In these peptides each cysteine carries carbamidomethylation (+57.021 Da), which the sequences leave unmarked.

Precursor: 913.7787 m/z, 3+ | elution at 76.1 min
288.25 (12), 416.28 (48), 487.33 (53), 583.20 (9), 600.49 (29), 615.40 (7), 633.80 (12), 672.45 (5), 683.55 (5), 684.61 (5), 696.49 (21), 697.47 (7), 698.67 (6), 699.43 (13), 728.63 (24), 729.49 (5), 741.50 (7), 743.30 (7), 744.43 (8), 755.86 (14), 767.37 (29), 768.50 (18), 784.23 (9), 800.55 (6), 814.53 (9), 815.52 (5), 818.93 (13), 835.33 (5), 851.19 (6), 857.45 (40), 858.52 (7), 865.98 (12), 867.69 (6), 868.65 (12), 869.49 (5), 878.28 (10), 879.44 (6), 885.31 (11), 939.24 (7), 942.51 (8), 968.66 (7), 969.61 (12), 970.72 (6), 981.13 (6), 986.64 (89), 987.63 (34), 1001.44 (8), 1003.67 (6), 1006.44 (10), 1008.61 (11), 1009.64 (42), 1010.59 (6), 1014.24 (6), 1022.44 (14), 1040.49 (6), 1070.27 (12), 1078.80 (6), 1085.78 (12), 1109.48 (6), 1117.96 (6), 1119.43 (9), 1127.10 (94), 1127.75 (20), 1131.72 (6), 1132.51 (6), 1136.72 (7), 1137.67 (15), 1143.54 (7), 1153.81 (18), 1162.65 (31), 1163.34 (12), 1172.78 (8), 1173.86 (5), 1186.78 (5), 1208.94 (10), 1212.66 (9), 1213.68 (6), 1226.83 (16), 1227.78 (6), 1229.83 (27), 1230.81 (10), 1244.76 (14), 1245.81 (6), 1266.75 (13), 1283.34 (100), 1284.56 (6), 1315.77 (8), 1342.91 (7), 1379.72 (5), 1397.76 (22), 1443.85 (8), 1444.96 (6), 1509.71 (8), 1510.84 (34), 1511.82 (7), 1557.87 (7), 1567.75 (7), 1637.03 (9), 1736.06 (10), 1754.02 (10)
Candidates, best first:
1. YCMQLAQ(deam)IQEMIGSVEEQLAQLR (confidence 0.85)
2. YCMQLAQIQ(deam)EMIGSVEEQLAQLR (confidence 0.05)
Mods: deamidation on Q7
Elemental formula: C116H191N31O39S3
Error: +2.4 ppm
Cleavages seen: 19 of 22
Neutral mass: 2738.314 Da
Fragment annotation under the best match: y2 = 288.25, y3 = 416.28, y4 = 487.33, y5 = 600.49, y6 = 728.63, y8 = 986.64, y9 = 1085.78, y10 = 1172.78, y11 = 1229.83, y11 2+ = 615.40, y12 = 1342.91, y15 2+ = 865.98, y20 2+ = 1143.54, y21 2+ = 1208.94, b4 = 583.20, b5 = 696.49, b6 = 767.37, b8 = 1009.64, b9 = 1137.67, b10 = 1266.75, b11 = 1397.76, b11 2+ = 699.43, b12 = 1510.84, b12 2+ = 755.86, b13 = 1567.75, b15 = 1754.02, b17 2+ = 1006.44, b19 2+ = 1127.10, b20 2+ = 1162.65, b21 2+ = 1226.83, b22 2+ = 1283.34, y8-H2O = 968.66, y8-NH3 = 969.61, b11-H2O = 1379.72, b14-H2O 2+ = 818.93, b15-H2O 2+ = 868.65, b20-H2O 2+ = 1153.81, b5 iso1 = 697.47, y6 iso1 = 729.49, b6 iso1 = 768.50, y8-NH3 iso1 = 970.72, y8 iso1 = 987.63, b8 iso1 = 1010.59, y10 iso1 = 1173.86, y11 iso1 = 1230.81, b12 iso1 = 1511.82

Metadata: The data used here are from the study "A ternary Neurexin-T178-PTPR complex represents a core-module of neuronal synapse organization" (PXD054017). The study covers Mus musculus and Rattus norvegicus. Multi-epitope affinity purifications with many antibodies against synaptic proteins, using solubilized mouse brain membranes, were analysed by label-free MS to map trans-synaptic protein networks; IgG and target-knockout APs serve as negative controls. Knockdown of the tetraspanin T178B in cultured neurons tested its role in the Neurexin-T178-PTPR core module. Recorded for this sample: material: brain membrane fraction; genotype: HA-NLGN1 knock-in; treatment: affinity purification with anti-HA-NLGN1; method: Orbitrap Elite, CID top10. Proteins were subjected to digestion with trypsin. Fragments were measured at unit resolution, so match them within 0.5 m/z.